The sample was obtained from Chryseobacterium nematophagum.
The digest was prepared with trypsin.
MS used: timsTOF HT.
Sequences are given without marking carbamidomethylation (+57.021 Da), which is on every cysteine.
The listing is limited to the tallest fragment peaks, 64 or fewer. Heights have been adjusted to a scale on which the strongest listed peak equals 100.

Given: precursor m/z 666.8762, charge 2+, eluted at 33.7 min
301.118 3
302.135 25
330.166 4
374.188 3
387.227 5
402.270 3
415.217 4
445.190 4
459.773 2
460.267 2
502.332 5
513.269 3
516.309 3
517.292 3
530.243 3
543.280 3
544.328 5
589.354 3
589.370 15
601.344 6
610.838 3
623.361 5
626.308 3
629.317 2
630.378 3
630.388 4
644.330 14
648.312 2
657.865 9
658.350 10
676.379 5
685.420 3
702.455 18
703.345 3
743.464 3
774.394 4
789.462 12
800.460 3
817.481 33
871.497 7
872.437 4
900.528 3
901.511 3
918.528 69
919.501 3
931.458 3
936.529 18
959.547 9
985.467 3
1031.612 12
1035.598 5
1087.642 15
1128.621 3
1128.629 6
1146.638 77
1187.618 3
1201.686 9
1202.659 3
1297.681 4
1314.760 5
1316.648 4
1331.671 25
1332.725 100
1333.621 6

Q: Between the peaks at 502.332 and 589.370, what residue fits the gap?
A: gap=87.038; residue=serine (S); residue mass=87.032

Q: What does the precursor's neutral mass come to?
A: Multiplying (m/z − 1.00728) by 2 gives a neutral mass of 1331.738 Da.

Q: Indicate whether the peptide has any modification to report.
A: The answer is no.

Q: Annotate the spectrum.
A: b3 (302.14), DIT internal (330.17), a4 (387.23), b4 (415.22), DITD internal (445.19), y8^2 (459.77), y4 (502.33), y9^2 (516.31), y5 (589.37), y11^2 (623.36), prec-18^2 (657.87), y6-17 (685.42), y6 (702.46), y7-17 (800.46), y7 (817.48), y8-18 (900.53), y8-17 (901.51), y8 (918.53), y9 (1031.61), y10-18 (1128.63), y10 (1146.64)

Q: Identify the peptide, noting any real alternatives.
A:
* SVDITDLSNIKK (prob. 99%)

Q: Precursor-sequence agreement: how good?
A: Since the calculated m/z is 666.8721, the error works out to +6.1 ppm.

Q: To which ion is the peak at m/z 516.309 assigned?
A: The ion at m/z 516.309 is y9^2, corresponding to the last 9 residues (ITDLSNIKK), charge 2+.

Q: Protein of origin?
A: T9SS C-terminal target domain-containing protein (D1632_17445, A0A3M7L9E5), residues 34 to 45 (shared; other genes: 1).